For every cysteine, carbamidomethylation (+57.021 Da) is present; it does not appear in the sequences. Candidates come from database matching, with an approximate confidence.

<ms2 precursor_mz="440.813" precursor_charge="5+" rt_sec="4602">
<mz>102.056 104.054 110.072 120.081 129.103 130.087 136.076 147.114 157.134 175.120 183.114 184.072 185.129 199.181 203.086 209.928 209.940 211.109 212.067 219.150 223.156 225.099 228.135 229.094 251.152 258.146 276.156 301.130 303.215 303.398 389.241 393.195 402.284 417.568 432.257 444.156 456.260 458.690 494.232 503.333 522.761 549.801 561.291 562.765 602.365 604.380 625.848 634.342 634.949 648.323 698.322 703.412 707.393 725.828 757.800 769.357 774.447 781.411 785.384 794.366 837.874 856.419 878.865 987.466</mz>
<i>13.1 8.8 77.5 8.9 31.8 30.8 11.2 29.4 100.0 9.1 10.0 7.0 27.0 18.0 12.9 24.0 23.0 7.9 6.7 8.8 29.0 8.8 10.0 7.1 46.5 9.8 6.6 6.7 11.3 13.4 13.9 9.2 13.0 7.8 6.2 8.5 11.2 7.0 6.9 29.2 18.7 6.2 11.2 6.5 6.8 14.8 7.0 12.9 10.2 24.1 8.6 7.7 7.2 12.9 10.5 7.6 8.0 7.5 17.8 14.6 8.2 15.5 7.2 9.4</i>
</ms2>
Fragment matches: y1 147.114 | y2 276.156 | y3 389.241 | y5 561.291 | y6 648.323 | y7 785.384 | y7^2 393.195 | y8 856.419 | y9 987.466 | y9^2 494.232 | y10^2 562.765 | y12^2 725.828 | y13^2 794.366 | y14^2 837.874 | y16^3 634.949 | b2 185.129 | y1-H2O 129.103 | y1-NH3 130.087 | y2-H2O 258.146 | a2 157.134 | int MA 203.086 | int SH 225.099 | int LN 228.135 | int NN 229.094 | int HY 301.130 | immonium E 102.056 | immonium M 104.054 | immonium H 110.072 | immonium Y 136.076
Top hit: ALLNNSHYYHMAHSGDLEK (99%)
PTMs: none
Calculated monoisotopic mass: 2199.0167 Da
Backbone bonds with an ion: 14 of 18
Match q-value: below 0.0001
Species: Drosophila melanogaster
Neutral mass: 2199.029 Da
Further peaks fit a co-eluting peptide: M(+15.99)MNDPLEHATGIEKR, charge 4, m/z 440.22; its peaks: y1 175.120 | y2 303.215 | y3 432.257 | y5 602.365 | y6 703.412 | y7 774.447

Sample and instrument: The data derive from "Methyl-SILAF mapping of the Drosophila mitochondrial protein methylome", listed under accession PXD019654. The sample material stems from Drosophila melanogaster. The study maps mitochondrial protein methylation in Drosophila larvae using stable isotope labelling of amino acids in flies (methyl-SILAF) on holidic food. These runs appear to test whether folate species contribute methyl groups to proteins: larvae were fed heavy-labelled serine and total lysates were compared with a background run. Proteins were proteolysed with trypsin. The peptide ions were fragmented by HCD.